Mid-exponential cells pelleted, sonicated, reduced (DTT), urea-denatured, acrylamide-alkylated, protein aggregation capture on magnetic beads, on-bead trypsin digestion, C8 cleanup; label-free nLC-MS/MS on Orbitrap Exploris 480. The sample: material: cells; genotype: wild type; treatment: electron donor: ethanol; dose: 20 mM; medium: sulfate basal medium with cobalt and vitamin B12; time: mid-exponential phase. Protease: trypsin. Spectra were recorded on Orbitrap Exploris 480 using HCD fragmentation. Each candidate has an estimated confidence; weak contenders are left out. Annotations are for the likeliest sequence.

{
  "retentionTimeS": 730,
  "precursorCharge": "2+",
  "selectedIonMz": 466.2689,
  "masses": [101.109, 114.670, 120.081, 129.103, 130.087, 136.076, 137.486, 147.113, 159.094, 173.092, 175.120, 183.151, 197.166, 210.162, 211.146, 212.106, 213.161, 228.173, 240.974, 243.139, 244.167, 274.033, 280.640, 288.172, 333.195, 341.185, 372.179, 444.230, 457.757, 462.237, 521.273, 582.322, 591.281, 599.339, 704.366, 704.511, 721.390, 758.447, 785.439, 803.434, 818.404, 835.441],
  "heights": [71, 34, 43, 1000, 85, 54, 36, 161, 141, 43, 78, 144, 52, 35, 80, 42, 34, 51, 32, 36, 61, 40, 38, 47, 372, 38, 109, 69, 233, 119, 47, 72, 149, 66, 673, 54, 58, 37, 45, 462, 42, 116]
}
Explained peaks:
ion	m/z
a1+	101.109
y1-H2O+	129.103
y1-NH3+	130.087
y1+	147.113
W immonium	159.094
b2-H2O+	210.162
b2-NH3+	211.146
internal VI	213.161
b2+	228.173
y2+	333.195
internal IEE	372.179
y3-H2O+	444.230
precursor-NH3++	457.757
y3+	462.237
b5-NH3+	582.322
y4+	591.281
b5+	599.339
y5+	704.366
y6+	803.434
Candidates:
1) KVIEEWK (confidence 99%)
Mods: none
Molecular formula: C44H70N10O12
Error: +6.2 ppm
Backbone bonds with an ion: 6 of 6
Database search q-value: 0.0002
Neutral mass: 930.523 Da